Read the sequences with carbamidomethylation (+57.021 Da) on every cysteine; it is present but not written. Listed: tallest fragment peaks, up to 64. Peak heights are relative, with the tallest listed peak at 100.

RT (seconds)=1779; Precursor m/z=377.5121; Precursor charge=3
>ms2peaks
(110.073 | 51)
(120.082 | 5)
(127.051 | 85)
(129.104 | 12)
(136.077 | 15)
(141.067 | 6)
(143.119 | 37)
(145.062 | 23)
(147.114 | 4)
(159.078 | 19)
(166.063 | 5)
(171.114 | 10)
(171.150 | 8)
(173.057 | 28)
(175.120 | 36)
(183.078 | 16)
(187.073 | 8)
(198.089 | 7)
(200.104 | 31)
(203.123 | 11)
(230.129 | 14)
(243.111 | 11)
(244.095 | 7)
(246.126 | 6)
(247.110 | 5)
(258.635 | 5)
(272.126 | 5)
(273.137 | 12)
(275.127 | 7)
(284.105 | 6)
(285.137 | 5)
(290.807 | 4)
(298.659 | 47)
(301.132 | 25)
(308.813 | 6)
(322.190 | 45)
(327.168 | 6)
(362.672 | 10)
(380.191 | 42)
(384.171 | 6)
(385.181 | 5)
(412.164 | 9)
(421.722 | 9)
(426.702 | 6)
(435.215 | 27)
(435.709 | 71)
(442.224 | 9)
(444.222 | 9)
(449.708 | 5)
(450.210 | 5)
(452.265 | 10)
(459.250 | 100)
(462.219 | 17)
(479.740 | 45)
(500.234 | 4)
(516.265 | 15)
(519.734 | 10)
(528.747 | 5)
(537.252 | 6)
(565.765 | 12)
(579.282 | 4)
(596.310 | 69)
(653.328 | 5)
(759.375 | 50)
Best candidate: GDAQYHHFR
Assignment confidence: secure, 99%
Alternative assignments: none found
Modifications: none
Chemical formula: C50H67N17O14
Precursor error: +8.1 ppm
Bond coverage: 8 of 8
Labelled peaks: imm(H) 110.073; imm(F) 120.082; imm(Y) 136.077; a(2) 145.062; DA-CO internal 159.078; b(2) 173.057; y(1) 175.120; DA internal 187.073; AQ internal 200.104; y(3)++ 230.129; b(3) 244.095; YH-CO internal 273.137; HH internal 275.127; HF internal 285.137; y(4)++ 298.659; YH internal 301.132; y(2) 322.190; y(5)++ 380.191; y(6)-NH3++ 435.709; y(3)-NH3 442.224; y(6)++ 444.222; y(3) 459.250; y(7)++ 479.740; y(8)++ 537.252; p++ 565.765; y(4)-NH3 579.282; y(4) 596.310; y(5) 759.375

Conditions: Sample source (organism): Homo sapiens. Fragmentation mode: HCD.